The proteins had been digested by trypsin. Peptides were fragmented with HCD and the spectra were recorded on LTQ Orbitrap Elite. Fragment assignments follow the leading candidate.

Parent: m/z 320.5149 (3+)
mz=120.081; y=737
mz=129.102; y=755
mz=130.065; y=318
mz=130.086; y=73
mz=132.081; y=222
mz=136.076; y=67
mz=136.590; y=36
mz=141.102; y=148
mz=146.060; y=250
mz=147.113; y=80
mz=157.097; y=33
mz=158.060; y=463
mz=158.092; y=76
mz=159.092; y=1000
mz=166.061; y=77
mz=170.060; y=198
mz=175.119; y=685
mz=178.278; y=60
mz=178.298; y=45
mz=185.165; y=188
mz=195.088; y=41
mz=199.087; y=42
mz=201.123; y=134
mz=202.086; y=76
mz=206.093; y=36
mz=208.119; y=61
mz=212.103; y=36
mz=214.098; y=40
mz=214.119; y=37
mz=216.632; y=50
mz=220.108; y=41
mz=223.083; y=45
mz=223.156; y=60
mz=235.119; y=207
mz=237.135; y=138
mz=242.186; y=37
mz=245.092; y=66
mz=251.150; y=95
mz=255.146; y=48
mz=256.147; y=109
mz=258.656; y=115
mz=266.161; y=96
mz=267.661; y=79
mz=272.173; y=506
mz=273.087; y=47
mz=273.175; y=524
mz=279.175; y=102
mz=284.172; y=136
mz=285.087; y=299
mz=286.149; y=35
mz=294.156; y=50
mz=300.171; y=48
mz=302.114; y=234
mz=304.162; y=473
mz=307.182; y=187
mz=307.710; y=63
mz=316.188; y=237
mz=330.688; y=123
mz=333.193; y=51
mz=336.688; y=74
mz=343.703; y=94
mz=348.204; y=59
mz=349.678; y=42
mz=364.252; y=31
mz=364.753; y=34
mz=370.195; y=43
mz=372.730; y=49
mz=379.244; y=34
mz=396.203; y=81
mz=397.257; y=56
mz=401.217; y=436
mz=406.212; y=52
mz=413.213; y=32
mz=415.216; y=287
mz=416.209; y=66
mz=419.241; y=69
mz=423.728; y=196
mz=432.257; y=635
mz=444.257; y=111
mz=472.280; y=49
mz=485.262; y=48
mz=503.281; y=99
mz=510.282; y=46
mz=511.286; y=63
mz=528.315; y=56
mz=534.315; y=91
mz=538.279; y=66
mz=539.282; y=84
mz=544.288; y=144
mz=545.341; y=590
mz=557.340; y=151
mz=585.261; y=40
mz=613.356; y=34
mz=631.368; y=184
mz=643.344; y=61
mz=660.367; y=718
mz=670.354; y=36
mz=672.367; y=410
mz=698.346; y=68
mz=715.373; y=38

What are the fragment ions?
y(1) at 175.119, y(2) at 304.162, y(3) at 432.257, y(3)^2+ at 216.632, y(4) at 545.341, y(4)^2+ at 273.175, y(5) at 660.367, y(5)^2+ at 330.688, y(6)^2+ at 423.728, b(2) at 300.171, y(1)-NH3 at 158.092, y(2)-H2O at 286.149, y(3)-NH3^2+ at 208.119, y(4)-NH3 at 528.315, y(5)-NH3 at 643.344, y(6)-NH3^2+ at 415.216, a(2) at 272.173, immonium W at 159.092

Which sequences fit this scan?
IWDLKER (99%)